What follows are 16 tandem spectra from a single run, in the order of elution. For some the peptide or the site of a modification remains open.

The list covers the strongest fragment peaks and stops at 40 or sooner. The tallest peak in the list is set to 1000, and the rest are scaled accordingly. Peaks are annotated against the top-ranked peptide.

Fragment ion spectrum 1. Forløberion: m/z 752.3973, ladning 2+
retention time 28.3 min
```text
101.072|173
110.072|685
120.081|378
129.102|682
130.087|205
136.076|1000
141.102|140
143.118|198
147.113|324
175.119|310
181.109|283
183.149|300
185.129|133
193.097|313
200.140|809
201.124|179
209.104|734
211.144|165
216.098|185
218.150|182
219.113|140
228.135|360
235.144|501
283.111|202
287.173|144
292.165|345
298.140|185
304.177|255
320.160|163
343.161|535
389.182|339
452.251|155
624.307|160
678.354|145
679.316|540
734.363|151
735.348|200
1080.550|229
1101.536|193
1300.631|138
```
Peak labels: 147.11 y1, 218.15 y2, 452.25 y4, 1080.55 y10, 209.10 b2, 129.10 y1-H2O, 130.09 y1-NH3, 200.14 y2-H2O, 201.12 y2-NH3, 304.18 b3-H2O, 181.11 a2, 110.07 imm. H, 120.08 imm. F
Proposed peptide: HALTGETLDLSFAK picked at isotope +1
Probability: 0.90
Could also be: none in contention
Observed mass: 1502.780 Da (M+1 peak)

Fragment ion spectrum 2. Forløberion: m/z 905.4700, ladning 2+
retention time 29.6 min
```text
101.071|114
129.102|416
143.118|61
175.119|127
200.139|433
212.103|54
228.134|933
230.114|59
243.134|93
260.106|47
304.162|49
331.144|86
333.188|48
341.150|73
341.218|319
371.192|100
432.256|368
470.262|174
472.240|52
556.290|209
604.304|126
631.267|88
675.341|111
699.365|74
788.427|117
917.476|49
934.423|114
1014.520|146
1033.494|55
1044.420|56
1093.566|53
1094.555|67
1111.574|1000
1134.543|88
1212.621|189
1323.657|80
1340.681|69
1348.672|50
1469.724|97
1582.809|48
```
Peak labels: 175.12 y1, 333.19 y3, 432.26 y4, 675.34 y7, 788.43 y8, 917.48 y9, 1014.52 y10, 1111.57 y11, 556.29 y11^2, 1212.62 y12, 1340.68 y13, 1469.72 y14, 1582.81 y15, 228.13 b2, 341.22 b3, 470.26 b4, 699.37 b6, 1093.57 y11-H2O, 1094.56 y11-NH3, 1323.66 y13-NH3, 129.10 a1, 200.14 a2, 212.10 internal-QT-H2O, 230.11 internal-QT, 243.13 internal-LE, 371.19 internal-LEQ, 472.24 internal-LEQT, 101.07 imm. Q
Proposed peptide: [Carbamidomethyl]-VALEQTPPELGADVASR
Probability: 0.70
Could also be: none in contention
Observed mass: 1808.925 Da

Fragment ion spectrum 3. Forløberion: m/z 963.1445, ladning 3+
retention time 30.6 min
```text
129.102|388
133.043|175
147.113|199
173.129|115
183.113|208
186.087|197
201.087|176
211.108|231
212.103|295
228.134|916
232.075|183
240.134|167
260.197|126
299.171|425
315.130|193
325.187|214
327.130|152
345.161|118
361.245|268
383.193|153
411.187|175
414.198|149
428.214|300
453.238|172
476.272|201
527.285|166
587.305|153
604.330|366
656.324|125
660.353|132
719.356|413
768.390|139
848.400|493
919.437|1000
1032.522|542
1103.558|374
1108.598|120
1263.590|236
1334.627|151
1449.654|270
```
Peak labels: 147.11 y1, 260.20 y2, 361.25 y3, 476.27 y4, 604.33 y5, 719.36 y6, 848.40 y7, 919.44 y8, 1032.52 y9, 1103.56 y10, 1263.59 y11, 1334.63 y12, 1449.65 y13, 228.13 b2, 299.17 b3, 428.21 b4, 527.29 b5, 656.32 b6, 1108.60 b10, 129.10 y1-H2O, 587.31 y5-NH3, 211.11 b2-NH3, 411.19 b4-NH3, 660.35 b12-H2O^2, 186.09 internal-NA, 201.09 internal-AE, 212.10 internal-PN, 232.08 internal-AC[Carbamidomethyl], 315.13 internal-NAE, 325.19 internal-PNL, 345.16 internal-C[Carbamidomethyl]AL, 414.20 internal-NAEV, 133.04 imm. C(cam)
Proposed peptide: LNAEVEKPNLQTVDAC[Carbamidomethyl]ALAEDQDTLK picked at isotope +2
Probability: 0.95
Could also be: none in contention
Observed mass: 2886.412 Da (M+2 peak)

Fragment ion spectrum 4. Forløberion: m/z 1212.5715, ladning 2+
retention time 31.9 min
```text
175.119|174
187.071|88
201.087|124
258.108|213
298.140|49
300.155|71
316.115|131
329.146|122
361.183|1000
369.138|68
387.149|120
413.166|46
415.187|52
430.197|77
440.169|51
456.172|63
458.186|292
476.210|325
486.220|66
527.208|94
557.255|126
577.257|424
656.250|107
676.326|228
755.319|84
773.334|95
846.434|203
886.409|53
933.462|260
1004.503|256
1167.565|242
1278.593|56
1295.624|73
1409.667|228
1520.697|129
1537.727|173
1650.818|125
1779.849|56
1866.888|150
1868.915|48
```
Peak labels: 175.12 y1, 361.18 y3, 476.21 y4, 577.26 y5, 676.33 y6, 846.43 y8, 933.46 y9, 1004.50 y10, 1167.57 y11, 1295.62 y12, 1409.67 y13, 1537.73 y14, 1650.82 y15, 1779.85 y16, 1866.89 y17, 258.11 b3, 329.15 b4, 458.19 b5, 557.26 b6, 773.33 b8, 886.41 b9, 1278.59 y12-NH3, 1520.70 y14-NH3, 755.32 b8-H2O, 430.20 a5, 187.07 internal-AD, 201.09 internal-AE, 300.16 internal-AEV, 316.12 internal-DAE, 387.15 internal-ADAE
Proposed peptide: AADAEVSEIQNQYASGLVTDGER picked at isotope +1
Probability: 0.99
Could also be: none in contention
Observed mass: 2423.128 Da (M+1 peak)

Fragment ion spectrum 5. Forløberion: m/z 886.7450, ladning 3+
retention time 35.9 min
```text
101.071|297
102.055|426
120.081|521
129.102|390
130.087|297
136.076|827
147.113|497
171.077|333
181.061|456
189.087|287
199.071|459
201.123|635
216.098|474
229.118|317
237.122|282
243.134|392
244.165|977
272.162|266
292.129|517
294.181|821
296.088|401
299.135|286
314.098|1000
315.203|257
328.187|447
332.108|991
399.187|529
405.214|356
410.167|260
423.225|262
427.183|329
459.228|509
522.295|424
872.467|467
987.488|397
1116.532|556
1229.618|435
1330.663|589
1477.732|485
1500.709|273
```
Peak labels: 147.11 y1, 294.18 y2, 423.23 y3, 522.30 y4, 872.47 y7, 987.49 y8, 1116.53 y9, 1229.62 y10, 1330.66 y11, 1477.73 y12, 332.11 b3, 129.10 y1-H2O, 130.09 y1-NH3, 405.21 y3-H2O, 199.07 b2-H2O, 314.10 b3-H2O, 427.18 b4-H2O, 102.06 a1, 189.09 a2, 201.12 internal-DL-CO, 216.10 internal-NT, 229.12 internal-DL, 243.13 internal-LE, 292.13 internal-YQ, 328.19 internal-VVE, 101.07 imm. Q, 120.08 imm. F, 136.08 imm. Y
Proposed peptide: ESDLENTTYQFTLEDGH[Carbamidomethyl]VVEFK
Probability: 0.70
Could also be: none in contention
Observed mass: 2657.213 Da

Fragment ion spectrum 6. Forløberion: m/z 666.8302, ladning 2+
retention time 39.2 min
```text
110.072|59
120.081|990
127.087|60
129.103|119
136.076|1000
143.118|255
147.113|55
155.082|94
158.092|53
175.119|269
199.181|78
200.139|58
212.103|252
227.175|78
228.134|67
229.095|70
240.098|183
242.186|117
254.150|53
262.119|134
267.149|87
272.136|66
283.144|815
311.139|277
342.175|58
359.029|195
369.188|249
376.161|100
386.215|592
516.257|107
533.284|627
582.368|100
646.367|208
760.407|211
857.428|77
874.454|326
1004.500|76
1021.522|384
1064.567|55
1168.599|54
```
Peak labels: 175.12 y1, 386.22 y3, 533.28 y4, 646.37 y5, 760.41 y6, 874.45 y7, 1021.52 y8, 1168.60 y9, 311.14 b2, 158.09 y1-NH3, 272.14 y2-NH3, 369.19 y3-NH3, 516.26 y4-NH3, 857.43 y7-NH3, 1004.50 y8-NH3, 283.14 a2, 200.14 internal-NI-CO, 212.10 internal-PN, 228.13 internal-NI, 229.10 internal-NN, 262.12 internal-FN, 342.18 internal-NNI, 376.16 internal-FNN, 120.08 imm. F, 136.08 imm. Y
Proposed peptide: YFFNNIFPNR picked at isotope +1
Probability: 0.99
Could also be: none in contention
Observed mass: 1331.646 Da (M+1 peak)

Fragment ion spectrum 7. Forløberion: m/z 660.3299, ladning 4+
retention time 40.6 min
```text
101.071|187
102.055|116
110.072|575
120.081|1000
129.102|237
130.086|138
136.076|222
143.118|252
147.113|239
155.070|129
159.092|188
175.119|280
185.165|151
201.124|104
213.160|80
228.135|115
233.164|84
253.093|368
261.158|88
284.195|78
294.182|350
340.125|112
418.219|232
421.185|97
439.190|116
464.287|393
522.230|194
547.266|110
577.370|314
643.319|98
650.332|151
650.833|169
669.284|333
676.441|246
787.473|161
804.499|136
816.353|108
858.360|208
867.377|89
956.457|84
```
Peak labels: 147.11 y1, 294.18 y2, 464.29 y4, 577.37 y5, 676.44 y6, 804.50 y7, 253.09 b2, 340.13 b3, 439.19 b4, 669.28 b6, 816.35 b7, 867.38 b16^2, 129.10 y1-H2O, 130.09 y1-NH3, 787.47 y7-NH3, 421.19 b4-H2O, 522.23 b5-H2O, 185.17 internal-VI-CO, 201.12 internal-VT, 213.16 internal-VI, 228.14 internal-VQ, 233.16 internal-LF-CO, 261.16 internal-LF, 284.20 internal-IGL, 101.07 imm. Q, 102.06 imm. E, 110.07 imm. H, 120.08 imm. F, 136.08 imm. Y
Proposed peptide: HDSVTEFTGYSHLDGSVQVIGLFK picked at isotope +2
Probability: 0.99
Could also be: none in contention
Observed mass: 2637.290 Da (M+2 peak)

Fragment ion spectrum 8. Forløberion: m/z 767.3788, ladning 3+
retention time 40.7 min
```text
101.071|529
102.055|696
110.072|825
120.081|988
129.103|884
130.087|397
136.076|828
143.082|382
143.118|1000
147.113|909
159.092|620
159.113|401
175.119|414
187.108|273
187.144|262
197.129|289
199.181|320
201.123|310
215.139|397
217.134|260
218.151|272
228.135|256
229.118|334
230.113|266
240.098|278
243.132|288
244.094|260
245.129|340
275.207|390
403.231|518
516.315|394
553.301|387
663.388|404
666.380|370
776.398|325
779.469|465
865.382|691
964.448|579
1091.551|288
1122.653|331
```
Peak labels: 147.11 y1, 275.21 y2, 553.30 y4, 666.38 y5, 779.47 y6, 1122.65 y9, 129.10 y1-H2O, 130.09 y1-NH3, 187.11 y3-NH3^2, 240.10 b2-H2O, 101.07 a1, 230.11 a2, 102.06 imm. E, 120.08 imm. F, 136.08 imm. Y
Proposed peptide: QENM[Oxidation]SVELDDPFVLLYDKK picked at isotope +1
Probability: 0.90
Could also be: none in contention
Observed mass: 2299.115 Da (M+1 peak)

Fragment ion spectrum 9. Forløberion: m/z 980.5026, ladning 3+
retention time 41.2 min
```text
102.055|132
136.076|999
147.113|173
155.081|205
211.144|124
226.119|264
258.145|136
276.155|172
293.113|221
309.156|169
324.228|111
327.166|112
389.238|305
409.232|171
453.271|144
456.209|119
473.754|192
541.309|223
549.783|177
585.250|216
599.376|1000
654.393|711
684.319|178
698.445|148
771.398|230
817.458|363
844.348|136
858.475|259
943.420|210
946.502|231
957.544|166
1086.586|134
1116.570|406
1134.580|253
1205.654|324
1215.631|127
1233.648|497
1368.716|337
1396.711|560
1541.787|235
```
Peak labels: 147.11 y1, 276.16 y2, 389.24 y3, 599.38 y5, 698.45 y6, 858.48 y7, 957.54 y8, 1086.59 y9, 1215.63 y10, 1541.79 y14, 771.40 y14^2, 541.31 b5, 654.39 b6, 817.46 b7, 409.23 b7^2, 946.50 b8, 473.75 b8^2, 1134.58 b10, 1233.65 b11, 1396.71 b12, 258.15 y2-H2O, 1116.57 b10-H2O, 1205.65 a11, 1368.72 a12, 155.08 internal-PG, 211.14 internal-PI, 226.12 internal-PGA, 293.11 internal-YE, 324.23 internal-PIL, 327.17 internal-PGAT, 453.27 internal-PILE, 456.21 internal-PGATE, 585.25 internal-PGATEE, 102.06 imm. E, 136.08 imm. Y
Proposed peptide: RGDIVIYESTVYPGATEEVC[Carbamidomethyl]VPILEK picked at isotope +2
Probability: 0.99
Could also be: none in contention
Observed mass: 2938.486 Da (M+2 peak)

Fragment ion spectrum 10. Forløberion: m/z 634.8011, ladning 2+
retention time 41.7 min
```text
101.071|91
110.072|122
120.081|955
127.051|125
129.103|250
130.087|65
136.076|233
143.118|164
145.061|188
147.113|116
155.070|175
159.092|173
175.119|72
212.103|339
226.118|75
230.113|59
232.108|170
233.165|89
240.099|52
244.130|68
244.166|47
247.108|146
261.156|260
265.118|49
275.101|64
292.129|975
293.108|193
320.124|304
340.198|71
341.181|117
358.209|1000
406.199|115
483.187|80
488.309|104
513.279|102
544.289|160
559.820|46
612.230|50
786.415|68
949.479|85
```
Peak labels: 147.11 y1, 261.16 y2, 358.21 y3, 544.29 y4, 786.42 y6, 949.48 y7, 320.12 b2, 483.19 b3, 612.23 b4, 129.10 y1-H2O, 130.09 y1-NH3, 244.13 y2-NH3, 340.20 y3-H2O, 341.18 y3-NH3, 145.06 a1, 292.13 a2, 212.10 internal-PN, 406.20 internal-YEL, 120.08 imm. F, 136.08 imm. Y, 159.09 imm. W
Proposed peptide: [Carbamidomethyl]-DFYELWPNK
Probability: 0.70
Could also be: none in contention
Observed mass: 1267.588 Da

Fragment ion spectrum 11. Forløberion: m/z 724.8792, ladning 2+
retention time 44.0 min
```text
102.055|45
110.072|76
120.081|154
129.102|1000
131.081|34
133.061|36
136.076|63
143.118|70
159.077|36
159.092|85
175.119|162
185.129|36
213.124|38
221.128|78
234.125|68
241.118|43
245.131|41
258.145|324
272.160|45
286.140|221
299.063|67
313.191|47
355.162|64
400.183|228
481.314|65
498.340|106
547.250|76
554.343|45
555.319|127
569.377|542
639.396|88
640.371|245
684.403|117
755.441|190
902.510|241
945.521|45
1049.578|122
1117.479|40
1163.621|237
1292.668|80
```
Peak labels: 175.12 y1, 498.34 y4, 569.38 y5, 684.40 y6, 755.44 y7, 902.51 y8, 1049.58 y9, 1163.62 y10, 1292.67 y11, 286.14 b2, 400.18 b3, 547.25 b4, 481.31 y4-NH3, 129.10 a1, 258.15 a2, 355.16 internal-ADAP, 102.06 imm. E, 120.08 imm. F
Proposed peptide: [Carbamidomethyl]-VENFFADAPLLR
Probability: 0.85
Could also be: none in contention
Observed mass: 1447.744 Da

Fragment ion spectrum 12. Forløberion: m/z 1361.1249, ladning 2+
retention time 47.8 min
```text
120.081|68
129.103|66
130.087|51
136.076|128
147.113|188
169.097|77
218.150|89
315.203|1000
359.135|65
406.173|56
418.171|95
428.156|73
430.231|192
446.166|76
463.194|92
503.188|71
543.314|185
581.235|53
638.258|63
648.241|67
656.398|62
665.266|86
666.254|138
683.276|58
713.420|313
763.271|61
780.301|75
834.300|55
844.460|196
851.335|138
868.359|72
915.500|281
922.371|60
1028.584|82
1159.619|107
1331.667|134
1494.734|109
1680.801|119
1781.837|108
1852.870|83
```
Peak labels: 147.11 y1, 218.15 y2, 315.20 y3, 430.23 y4, 543.31 y5, 656.40 y6, 713.42 y7, 844.46 y8, 915.50 y9, 1028.58 y10, 1159.62 y11, 1331.67 y13, 1494.73 y14, 1680.80 y16, 1781.84 y17, 1852.87 y18, 463.19 b5, 683.28 b7, 868.36 b9, 129.10 y1-H2O, 130.09 y1-NH3, 446.17 b5-NH3, 503.19 b6-NH3, 665.27 b7-H2O, 666.25 b7-NH3, 780.30 b8-NH3, 851.34 b9-NH3, 922.37 b10-NH3, 169.10 internal-PA, 406.17 internal-SGNF, 120.08 imm. F, 136.08 imm. Y
Proposed peptide: GSGNFGYNAATGEYGDMIAMGILDPAK picked at isotope +1
Probability: 0.99
Could also be: none in contention
Observed mass: 2720.235 Da (M+1 peak)

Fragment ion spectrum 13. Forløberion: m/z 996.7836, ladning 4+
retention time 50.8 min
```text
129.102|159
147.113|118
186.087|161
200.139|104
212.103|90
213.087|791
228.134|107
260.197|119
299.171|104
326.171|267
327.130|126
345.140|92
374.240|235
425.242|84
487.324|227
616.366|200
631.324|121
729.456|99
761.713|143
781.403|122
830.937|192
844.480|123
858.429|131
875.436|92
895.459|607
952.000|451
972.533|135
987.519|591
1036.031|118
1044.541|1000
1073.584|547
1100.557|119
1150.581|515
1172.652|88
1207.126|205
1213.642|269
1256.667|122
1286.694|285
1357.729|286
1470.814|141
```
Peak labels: 147.11 y1, 260.20 y2, 374.24 y3, 487.32 y4, 616.37 y5, 729.46 y6, 844.48 y7, 972.53 y8, 1073.58 y9, 1172.65 y10, 1286.69 y11, 1357.73 y12, 1470.81 y13, 858.43 b10, 1100.56 b12, 1213.64 b13, 781.40 b16^2, 830.94 b17^2, 895.46 b18^2, 952.00 b19^2, 987.52 b20^2, 1044.54 b21^2, 1150.58 b23^2, 1207.13 b24^2, 1256.67 b25^2, 129.10 y1-H2O, 299.17 b7-H2O^2, 1036.03 b21-NH3^2, 186.09 internal-AN, 200.14 internal-LN-CO, 212.10 internal-NP, 213.09 internal-PD, 228.13 internal-LN, 326.17 internal-PDL, 327.13 internal-NPD, 345.14 internal-TQD, 425.24 internal-PDLV
Proposed peptide: KGAGTVTAGDIELPHNVEIANPDLVIANVTQDIELNIK picked at isotope +2
Probability: 0.99
Could also be: none in contention
Observed mass: 3983.105 Da (M+2 peak)

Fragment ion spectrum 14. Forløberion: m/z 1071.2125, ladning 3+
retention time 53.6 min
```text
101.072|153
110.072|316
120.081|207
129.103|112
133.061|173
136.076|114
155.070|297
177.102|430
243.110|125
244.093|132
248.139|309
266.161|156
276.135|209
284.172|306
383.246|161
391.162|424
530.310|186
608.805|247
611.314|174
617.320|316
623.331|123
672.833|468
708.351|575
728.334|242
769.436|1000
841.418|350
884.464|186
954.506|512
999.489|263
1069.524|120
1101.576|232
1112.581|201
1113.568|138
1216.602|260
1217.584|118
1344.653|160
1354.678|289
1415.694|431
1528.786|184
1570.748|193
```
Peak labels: none
Proposed peptide: no peptide assigned
Observed mass: 3210.616 Da

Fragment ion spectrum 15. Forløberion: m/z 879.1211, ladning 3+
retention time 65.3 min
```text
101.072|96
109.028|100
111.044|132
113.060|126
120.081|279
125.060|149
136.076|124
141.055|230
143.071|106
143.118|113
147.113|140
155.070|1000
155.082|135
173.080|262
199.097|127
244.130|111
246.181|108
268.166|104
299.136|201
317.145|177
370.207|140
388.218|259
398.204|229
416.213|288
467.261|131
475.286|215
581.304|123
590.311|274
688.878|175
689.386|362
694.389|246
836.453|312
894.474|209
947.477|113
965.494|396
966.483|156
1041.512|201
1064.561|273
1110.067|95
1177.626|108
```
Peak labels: 147.11 y1, 246.18 y2, 475.29 y4, 590.31 y5, 689.39 y6, 836.45 y7, 965.49 y8, 1064.56 y9, 1177.63 y10, 317.15 b4, 416.21 b5, 947.48 y8-H2O, 155.08 b2-H2O, 299.14 b4-H2O, 398.20 b5-H2O, 388.22 a5, 244.13 internal-SGV, 268.17 internal-PGL, 370.21 internal-GLAQ, 467.26 internal-PGLAQ, 581.30 internal-PGLAQN, 101.07 imm. Q, 120.08 imm. F
Proposed peptide: ATSGVPGLAQNIAEM[Oxidation]LVEFVDTQVK picked at isotope +2
Probability: 0.45
Could also be: ATSGVPGLAQN[Deamidated]IAEM[Oxidation]LVEFVDTQVK picked at isotope +1 (0.35); ATSGVPGLAQ[Deamidated]NIAEM[Oxidation]LVEFVDTQVK picked at isotope +1 (0.10)
Observed mass: 2634.341 Da (M+2 peak)

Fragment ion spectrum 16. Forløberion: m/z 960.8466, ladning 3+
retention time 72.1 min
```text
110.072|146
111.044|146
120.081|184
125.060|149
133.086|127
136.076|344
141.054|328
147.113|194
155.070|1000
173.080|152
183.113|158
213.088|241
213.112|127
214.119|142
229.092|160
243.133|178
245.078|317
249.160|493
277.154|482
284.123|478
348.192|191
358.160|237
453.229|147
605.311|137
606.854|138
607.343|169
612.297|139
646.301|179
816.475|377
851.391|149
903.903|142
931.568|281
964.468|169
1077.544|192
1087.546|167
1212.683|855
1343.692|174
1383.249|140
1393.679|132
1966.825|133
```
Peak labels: 147.11 y1, 816.48 y7, 1212.68 y11, 277.15 b2, 348.19 b3, 964.47 b9-H2O, 249.16 a2, 284.12 internal-PDA, 612.30 internal-PDALSQ, 120.08 imm. F, 136.08 imm. Y
Proposed peptide: YLATADFLSIVNNLMPDALSQIDLIK picked at isotope +2
Probability: 0.45
Could also be: YLATADFLSIVNN[Deamidated]LMPDALSQIDLIK picked at isotope +1 (0.10); YLATADFLSIVN[Deamidated]NLMPDALSQIDLIK picked at isotope +1 (0.05)
Observed mass: 2879.518 Da (M+2 peak)

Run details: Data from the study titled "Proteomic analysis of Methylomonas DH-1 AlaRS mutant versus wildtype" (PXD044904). Biological source: Methylomonas sp. The study asks why a single-point mutation (L219M) in alanyl-tRNA synthetase raises lactate tolerance in the methanotroph Methylomonas sp. DH-1. Whole-cell proteomes of strains carrying wild-type AlaRS or AlaRS L219M were compared under normal growth and lactate stress. Experimental condition: strain: DH-1; material: cells; medium: nitrate mineral salts medium with 20% methane. For digestion, trypsin was used. For these measurements the instrument was Q Exactive Plus and fragmentation was done by HCD.